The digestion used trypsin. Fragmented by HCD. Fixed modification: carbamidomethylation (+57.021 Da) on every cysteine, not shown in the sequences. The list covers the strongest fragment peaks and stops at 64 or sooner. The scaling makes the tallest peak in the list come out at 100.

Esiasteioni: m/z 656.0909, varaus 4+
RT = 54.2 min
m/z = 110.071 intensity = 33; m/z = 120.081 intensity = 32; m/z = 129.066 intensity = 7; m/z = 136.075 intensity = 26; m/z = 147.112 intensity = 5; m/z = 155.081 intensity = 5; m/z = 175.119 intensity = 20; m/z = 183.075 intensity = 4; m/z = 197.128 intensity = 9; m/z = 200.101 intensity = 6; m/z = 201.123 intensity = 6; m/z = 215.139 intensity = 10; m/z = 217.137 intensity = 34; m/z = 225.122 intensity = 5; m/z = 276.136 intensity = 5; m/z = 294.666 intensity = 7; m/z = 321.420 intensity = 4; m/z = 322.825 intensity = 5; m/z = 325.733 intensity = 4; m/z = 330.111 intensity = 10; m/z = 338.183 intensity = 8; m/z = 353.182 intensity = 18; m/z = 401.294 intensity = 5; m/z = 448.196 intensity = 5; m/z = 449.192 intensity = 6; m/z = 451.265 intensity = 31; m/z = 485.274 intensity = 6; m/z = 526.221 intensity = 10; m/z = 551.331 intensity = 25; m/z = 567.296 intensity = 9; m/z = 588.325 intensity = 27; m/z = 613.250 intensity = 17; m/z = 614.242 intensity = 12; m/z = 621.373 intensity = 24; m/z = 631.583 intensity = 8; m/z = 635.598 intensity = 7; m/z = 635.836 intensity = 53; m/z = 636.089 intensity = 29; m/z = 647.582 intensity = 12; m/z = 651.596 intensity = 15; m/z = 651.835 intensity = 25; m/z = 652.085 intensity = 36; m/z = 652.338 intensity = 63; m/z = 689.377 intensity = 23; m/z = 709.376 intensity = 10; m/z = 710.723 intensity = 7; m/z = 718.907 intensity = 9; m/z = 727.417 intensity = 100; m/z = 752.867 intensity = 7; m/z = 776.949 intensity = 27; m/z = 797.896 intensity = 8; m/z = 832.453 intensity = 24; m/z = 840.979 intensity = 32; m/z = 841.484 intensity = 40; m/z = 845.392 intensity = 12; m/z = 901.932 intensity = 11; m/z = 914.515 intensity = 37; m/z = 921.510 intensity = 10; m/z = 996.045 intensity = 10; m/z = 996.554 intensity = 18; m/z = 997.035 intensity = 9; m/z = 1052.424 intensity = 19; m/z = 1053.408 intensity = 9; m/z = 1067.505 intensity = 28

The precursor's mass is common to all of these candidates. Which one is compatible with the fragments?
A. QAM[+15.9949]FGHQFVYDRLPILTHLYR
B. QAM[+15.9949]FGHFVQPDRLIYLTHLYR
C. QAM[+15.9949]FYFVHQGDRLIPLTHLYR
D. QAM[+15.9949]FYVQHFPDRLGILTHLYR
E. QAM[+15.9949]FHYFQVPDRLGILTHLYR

The answer is E.

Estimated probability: 0.99
Annotation:
110.071 → immonium H
120.081 → immonium F
136.075 → immonium Y
175.119 → y1+
183.075 → b2-NH3+
197.128 → internal VP
200.101 → b2+
215.139 → internal LT
276.136 → internal FQ
294.666 → y4++
330.111 → b3-NH3+
338.183 → y2+
448.196 → internal FHY
451.265 → y3+
526.221 → b8-H2O++
588.325 → y4+
613.250 → b5-H2O+
614.242 → b5-NH3+
621.373 → y10++
651.835 → precursor-NH3++++
652.085 → precursor-NH3++++ M+1
652.338 → precursor-NH3++++ M+2
689.377 → y5+
718.907 → y12-NH3++
727.417 → y12++
776.949 → y13++
840.979 → y14++
841.484 → y14++ M+1
845.392 → b14-NH3++
901.932 → b15-NH3++
914.515 → y15++
996.045 → y16++
996.554 → y16++ M+1
1052.424 → b8-NH3+